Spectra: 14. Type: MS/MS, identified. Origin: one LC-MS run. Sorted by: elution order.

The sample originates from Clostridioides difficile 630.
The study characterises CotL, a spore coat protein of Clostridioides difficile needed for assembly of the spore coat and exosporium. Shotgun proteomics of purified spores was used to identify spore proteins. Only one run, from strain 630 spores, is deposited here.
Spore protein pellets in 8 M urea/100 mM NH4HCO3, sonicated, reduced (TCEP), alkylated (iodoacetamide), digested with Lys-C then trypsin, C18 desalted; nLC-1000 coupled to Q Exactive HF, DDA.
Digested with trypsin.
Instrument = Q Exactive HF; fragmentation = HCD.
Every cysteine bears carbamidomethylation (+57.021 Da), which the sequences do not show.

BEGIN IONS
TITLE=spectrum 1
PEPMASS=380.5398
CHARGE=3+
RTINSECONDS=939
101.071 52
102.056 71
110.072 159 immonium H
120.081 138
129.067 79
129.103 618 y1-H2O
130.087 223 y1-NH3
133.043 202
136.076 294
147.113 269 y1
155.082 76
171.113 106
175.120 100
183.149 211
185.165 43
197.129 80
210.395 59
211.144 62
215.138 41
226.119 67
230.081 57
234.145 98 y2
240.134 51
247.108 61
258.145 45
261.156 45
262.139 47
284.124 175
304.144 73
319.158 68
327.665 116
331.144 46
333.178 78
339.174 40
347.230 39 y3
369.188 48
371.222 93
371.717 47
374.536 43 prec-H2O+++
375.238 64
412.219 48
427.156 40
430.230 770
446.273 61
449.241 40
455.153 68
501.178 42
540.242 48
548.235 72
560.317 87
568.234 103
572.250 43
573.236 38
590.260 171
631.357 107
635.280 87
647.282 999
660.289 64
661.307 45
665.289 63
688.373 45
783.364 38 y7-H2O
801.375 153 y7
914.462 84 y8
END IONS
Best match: KPLSDDHISK (prob. 90%)
Calculated monoisotopic mass: 1138.5982 Da | Mass error: -0.6 ppm | Matched intensity: 23%
Likely co-fragmented peptide: IGCPGEK [z=2] - 171.113 = b2, 331.144 = b3, 333.178 = y3, 430.230 = y4, 590.260 = y5, 647.282 = y6

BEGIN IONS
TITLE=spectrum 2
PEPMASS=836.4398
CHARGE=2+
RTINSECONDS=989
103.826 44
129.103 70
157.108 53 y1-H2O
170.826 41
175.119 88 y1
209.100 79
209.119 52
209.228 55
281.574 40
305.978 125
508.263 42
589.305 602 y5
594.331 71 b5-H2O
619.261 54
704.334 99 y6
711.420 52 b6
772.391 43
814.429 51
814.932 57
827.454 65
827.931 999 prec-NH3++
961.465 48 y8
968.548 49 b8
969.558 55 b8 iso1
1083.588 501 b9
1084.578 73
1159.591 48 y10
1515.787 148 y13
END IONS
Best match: REQVVVKEDNAQTR (prob. 90%)
Calculated monoisotopic mass: 1670.8700 Da | Mass error: -3.0 ppm | Matched intensity: 76%

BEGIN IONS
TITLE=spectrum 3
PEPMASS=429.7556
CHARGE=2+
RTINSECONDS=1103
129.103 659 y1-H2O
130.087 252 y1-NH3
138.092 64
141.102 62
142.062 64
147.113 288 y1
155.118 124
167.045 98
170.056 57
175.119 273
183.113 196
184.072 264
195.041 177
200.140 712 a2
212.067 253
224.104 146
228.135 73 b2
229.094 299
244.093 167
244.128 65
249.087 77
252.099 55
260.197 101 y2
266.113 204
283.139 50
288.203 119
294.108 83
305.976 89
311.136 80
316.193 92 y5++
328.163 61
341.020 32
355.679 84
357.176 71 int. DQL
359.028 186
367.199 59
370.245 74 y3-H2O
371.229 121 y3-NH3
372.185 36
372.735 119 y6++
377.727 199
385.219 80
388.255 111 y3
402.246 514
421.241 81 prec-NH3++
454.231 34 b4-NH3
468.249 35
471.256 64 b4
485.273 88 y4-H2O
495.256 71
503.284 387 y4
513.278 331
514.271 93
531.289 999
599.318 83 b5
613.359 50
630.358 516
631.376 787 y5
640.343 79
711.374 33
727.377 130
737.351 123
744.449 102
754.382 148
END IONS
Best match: NLKDQLK (prob. 99%)
Calculated monoisotopic mass: 857.4971 Da | Mass error: -0.5 ppm | Matched intensity: 37%

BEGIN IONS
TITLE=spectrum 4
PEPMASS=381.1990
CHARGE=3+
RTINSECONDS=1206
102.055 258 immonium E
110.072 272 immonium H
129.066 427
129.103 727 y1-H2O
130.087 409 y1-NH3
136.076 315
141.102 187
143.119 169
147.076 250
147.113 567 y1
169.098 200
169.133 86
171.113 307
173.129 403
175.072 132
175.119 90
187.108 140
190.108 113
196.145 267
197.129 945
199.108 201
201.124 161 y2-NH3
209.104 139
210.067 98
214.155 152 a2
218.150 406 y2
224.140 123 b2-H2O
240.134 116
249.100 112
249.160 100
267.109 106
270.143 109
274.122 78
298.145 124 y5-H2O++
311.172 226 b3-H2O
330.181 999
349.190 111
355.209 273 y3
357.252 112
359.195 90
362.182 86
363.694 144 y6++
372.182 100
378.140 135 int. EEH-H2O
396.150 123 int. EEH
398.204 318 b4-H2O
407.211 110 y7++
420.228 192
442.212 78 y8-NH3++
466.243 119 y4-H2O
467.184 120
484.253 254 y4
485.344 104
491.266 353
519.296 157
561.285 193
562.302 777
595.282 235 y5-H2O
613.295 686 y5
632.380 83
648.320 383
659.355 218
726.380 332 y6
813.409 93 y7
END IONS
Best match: QISSLEEHAK (prob. 99%)
Calculated monoisotopic mass: 1140.5775 Da | Mass error: -2.0 ppm | Matched intensity: 41%

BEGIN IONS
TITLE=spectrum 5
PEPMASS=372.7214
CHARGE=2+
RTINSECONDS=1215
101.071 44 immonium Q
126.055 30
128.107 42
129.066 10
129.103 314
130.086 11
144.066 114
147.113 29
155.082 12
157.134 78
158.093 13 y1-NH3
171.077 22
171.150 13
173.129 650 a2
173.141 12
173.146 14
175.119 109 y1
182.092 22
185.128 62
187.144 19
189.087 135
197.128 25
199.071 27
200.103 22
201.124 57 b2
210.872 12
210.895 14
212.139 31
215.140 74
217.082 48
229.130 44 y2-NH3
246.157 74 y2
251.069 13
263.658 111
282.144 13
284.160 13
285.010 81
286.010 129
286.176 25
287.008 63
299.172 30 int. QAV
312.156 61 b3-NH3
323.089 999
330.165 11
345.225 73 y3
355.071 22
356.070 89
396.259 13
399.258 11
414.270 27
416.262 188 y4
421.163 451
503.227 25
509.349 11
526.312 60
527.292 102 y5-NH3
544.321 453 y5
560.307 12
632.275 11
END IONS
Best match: SIQAVAR (prob. 99%)
Calculated monoisotopic mass: 743.4290 Da | Mass error: -1.0 ppm | Matched intensity: 36%

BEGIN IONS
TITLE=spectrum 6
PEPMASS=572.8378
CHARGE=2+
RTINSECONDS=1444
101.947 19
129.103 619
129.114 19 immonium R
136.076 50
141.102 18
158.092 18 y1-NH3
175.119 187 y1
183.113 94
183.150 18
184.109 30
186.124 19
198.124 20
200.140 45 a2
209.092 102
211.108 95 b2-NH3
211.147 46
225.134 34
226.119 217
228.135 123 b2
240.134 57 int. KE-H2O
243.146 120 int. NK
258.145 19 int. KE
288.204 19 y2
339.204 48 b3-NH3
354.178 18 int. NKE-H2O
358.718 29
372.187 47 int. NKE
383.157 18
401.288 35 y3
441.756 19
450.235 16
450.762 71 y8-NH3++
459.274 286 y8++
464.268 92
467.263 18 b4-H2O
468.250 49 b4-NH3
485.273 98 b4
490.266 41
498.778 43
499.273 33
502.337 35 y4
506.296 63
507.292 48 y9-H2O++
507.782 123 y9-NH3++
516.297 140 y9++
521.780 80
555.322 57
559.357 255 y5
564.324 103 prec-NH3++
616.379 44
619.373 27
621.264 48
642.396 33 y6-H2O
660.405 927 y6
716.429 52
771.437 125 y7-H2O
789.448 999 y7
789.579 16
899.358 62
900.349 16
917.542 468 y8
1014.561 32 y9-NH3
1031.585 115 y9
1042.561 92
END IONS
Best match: INKETGTLIR (prob. 99%)
Calculated monoisotopic mass: 1143.6612 Da | Mass error: -0.1 ppm | Matched intensity: 69%

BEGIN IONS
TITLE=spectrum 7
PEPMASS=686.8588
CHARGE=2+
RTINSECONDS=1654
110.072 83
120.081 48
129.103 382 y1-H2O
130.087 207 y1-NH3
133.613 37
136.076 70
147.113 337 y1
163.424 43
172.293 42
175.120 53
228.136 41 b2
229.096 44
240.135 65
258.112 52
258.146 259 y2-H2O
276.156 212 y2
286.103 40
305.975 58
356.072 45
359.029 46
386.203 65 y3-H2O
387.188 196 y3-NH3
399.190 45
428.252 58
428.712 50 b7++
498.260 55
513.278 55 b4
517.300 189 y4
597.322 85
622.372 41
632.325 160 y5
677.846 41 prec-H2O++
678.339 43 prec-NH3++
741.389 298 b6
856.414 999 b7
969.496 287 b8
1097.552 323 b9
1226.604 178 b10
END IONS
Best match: LNREIDDIQEK (prob. 99%)
Calculated monoisotopic mass: 1371.6994 Da | Mass error: +2.6 ppm | Matched intensity: 81%

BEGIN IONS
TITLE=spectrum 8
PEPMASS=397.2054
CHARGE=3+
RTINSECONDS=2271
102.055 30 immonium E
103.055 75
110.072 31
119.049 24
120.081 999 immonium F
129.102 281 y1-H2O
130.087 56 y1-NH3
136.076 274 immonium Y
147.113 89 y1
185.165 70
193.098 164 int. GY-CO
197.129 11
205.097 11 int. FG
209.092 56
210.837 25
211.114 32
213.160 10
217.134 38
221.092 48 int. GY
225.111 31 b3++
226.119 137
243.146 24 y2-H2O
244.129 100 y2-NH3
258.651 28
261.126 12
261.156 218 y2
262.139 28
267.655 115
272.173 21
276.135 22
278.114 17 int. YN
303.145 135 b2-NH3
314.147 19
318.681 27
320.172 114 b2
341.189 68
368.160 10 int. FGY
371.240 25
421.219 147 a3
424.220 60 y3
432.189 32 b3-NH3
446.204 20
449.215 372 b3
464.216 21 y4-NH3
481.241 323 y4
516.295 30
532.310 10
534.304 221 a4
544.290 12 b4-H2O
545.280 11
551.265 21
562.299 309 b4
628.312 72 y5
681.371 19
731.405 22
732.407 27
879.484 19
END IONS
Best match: YRELFGYNK (prob. 99%)
Calculated monoisotopic mass: 1188.5928 Da | Mass error: +1.4 ppm | Matched intensity: 80%

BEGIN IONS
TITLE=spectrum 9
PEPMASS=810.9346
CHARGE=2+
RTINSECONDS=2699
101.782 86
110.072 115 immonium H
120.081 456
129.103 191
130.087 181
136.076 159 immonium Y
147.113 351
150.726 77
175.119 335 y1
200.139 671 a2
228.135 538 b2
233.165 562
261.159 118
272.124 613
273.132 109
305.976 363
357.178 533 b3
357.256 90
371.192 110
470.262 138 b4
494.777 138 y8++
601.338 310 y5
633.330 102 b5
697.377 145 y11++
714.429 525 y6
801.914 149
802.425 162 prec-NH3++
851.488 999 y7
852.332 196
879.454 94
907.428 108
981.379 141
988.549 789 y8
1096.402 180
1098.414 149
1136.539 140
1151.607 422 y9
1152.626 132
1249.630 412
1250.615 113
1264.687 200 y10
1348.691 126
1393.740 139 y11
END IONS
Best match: NIELYHHINQALR (prob. 99%)
Calculated monoisotopic mass: 1619.8532 Da | Mass error: +0.9 ppm | Matched intensity: 55%

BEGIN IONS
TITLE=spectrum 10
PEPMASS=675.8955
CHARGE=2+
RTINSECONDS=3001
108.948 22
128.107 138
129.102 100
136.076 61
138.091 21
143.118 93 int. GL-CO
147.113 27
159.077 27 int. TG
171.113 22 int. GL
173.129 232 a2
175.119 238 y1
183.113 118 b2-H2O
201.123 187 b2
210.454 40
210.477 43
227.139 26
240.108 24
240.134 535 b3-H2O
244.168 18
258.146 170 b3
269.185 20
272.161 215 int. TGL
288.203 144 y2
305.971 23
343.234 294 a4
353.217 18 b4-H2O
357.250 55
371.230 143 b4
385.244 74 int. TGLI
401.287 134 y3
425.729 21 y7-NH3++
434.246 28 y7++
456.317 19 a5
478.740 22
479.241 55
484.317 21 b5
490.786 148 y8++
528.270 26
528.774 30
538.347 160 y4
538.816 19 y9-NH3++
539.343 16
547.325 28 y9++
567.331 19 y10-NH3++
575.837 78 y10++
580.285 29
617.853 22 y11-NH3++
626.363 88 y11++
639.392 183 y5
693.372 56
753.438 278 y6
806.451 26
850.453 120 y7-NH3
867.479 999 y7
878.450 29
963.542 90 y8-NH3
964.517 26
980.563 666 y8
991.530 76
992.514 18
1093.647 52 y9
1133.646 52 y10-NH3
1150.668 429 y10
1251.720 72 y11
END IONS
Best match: VTGLINNTHLIR (prob. 99%)
Calculated monoisotopic mass: 1349.7779 Da | Mass error: -1.1 ppm | Matched intensity: 86%

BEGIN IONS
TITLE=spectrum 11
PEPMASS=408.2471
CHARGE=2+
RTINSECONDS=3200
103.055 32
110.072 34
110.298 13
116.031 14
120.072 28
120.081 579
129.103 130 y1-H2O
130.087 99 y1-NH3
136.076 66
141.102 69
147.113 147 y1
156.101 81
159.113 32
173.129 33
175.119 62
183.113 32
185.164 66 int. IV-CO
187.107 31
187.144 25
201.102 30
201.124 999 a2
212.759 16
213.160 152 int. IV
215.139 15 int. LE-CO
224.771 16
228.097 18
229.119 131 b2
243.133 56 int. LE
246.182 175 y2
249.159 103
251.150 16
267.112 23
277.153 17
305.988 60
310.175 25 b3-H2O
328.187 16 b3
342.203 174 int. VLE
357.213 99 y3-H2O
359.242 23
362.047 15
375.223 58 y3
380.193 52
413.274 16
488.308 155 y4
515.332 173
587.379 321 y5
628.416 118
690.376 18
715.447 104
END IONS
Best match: DIVLEVK (prob. 98%)
Calculated monoisotopic mass: 814.4800 Da | Mass error: -0.5 ppm | Matched intensity: 59%

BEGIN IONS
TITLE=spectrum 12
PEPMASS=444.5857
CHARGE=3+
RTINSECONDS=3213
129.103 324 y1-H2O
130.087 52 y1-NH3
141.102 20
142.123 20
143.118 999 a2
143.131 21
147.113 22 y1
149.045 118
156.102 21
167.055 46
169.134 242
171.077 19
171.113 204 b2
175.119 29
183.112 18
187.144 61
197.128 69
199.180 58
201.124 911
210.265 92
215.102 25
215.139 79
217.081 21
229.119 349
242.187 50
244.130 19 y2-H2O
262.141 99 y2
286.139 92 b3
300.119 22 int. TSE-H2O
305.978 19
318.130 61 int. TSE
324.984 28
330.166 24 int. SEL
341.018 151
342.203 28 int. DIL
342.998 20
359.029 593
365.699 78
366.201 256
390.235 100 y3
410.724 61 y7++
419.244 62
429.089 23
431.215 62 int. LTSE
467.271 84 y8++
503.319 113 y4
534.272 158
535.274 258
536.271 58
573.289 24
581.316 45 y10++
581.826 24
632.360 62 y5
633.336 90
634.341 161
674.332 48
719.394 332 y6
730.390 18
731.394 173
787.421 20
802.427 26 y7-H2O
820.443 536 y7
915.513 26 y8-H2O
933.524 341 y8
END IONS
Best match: AVDILTSELKDK (prob. 99%)
Calculated monoisotopic mass: 1330.7344 Da | Mass error: +0.7 ppm | Matched intensity: 45%
Likely co-fragmented peptide: GVPVDMLR [z=2] - 175.119 = y1, 419.244 = y3, 534.272 = y4, 633.336 = y5, 730.390 = y6

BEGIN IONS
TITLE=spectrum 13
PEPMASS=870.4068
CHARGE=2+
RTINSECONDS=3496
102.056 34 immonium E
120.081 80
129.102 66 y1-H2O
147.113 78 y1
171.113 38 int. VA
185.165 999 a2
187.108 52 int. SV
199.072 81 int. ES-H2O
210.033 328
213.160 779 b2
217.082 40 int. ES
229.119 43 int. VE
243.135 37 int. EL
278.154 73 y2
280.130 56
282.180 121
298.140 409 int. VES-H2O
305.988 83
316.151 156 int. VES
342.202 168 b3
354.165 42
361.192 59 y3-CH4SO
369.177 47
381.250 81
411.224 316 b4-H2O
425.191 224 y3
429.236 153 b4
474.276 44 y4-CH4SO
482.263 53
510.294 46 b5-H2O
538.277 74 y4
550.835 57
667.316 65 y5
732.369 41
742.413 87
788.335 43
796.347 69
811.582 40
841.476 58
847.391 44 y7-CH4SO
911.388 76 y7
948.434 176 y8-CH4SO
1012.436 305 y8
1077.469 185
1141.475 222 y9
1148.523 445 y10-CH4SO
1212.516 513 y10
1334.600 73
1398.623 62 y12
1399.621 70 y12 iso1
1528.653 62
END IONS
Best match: LVESVAETDEELM(ox)MK (prob. 90%) or LVESVAETDEELMM(ox)K (prob. 5%)
The peaks do not settle the modification site.
Calculated monoisotopic mass: 1738.8005 Da | Mass error: -0.8 ppm | Matched intensity: 79%

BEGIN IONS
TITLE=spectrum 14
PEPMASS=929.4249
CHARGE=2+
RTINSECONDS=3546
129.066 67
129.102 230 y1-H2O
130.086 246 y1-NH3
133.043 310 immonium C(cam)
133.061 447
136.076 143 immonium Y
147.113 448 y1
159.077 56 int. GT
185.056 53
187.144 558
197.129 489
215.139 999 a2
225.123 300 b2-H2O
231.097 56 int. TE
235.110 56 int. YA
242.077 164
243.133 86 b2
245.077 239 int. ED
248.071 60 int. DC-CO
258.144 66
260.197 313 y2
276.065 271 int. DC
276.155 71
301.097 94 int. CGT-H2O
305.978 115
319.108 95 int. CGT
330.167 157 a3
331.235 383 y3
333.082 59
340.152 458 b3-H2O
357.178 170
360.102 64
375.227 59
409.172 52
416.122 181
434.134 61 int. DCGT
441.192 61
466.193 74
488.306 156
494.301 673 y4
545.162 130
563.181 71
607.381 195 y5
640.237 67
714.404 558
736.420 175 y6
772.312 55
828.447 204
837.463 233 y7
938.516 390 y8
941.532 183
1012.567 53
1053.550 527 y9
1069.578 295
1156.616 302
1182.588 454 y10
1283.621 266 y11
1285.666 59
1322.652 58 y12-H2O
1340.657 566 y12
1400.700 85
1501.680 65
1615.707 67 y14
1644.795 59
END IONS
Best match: EIDCGTEDTTEIYAIK (prob. 99%)
Calculated monoisotopic mass: 1856.8350 Da | Mass error: +0.1 ppm | Matched intensity: 63%
Likely co-fragmented peptide: TIDEDESGALNPELVEK [z=2] - 276.155 = y2, 488.306 = y4, 714.404 = y6, 828.447 = y7, 941.532 = y8, 1012.567 = y9, 1156.616 = y11, 1285.666 = y12